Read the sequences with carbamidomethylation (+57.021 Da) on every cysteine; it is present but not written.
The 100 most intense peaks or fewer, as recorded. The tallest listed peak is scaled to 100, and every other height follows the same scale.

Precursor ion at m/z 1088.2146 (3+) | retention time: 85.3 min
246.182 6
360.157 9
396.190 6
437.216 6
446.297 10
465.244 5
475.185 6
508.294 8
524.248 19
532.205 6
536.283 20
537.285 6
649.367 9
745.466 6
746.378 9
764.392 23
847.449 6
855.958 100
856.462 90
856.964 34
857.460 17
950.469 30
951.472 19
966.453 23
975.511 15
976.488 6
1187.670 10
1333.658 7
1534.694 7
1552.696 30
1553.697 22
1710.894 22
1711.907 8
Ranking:
#1 EGIHVLDWPFDDGAPPSNQIVDDWLSLVK [90%]
Modifications: none
Elemental formula: C150H220N36O46
Monoisotopic mass: 3261.5982 Da
Mass error: +7.3 ppm
Share of listed intensity explained: 93%
Bonds covered: 11 of 28
Measured neutral mass: 3261.622 Da
Matched peaks: 246.182 y2, 360.157 int PFD, 396.190 int PPSN, 437.216 b4, 446.297 y4, 465.244 int HVLD, 475.185 int PFDD, 524.248 int PPSNQ, 532.205 int PFDDG, 536.283 b5, 537.285 b5 M+1, 649.367 b6, 745.466 y6, 746.378 b7-H2O, 764.392 b7, 847.449 y15-NH3^2, 855.958 y15^2, 856.462 y15^2 M+1, 856.964 y15^2 M+2, 857.460 y15^2 M+3, 950.469 b8, 951.472 b8 M+1, 975.511 y8, 1187.670 y10, 1534.694 b14-H2O, 1552.696 b14, 1553.697 b14 M+1, 1710.894 y15, 1711.907 y15 M+1

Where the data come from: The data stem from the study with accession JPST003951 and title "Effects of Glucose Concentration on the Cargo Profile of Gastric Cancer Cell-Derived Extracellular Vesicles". Sample origin: Mus musculus. Experimental condition: strain: GAN-KP gastric cancer cells; material: extracellular vesicles from conditioned medium. The digestion used trypsin. The mass spectrometer was Q Exactive.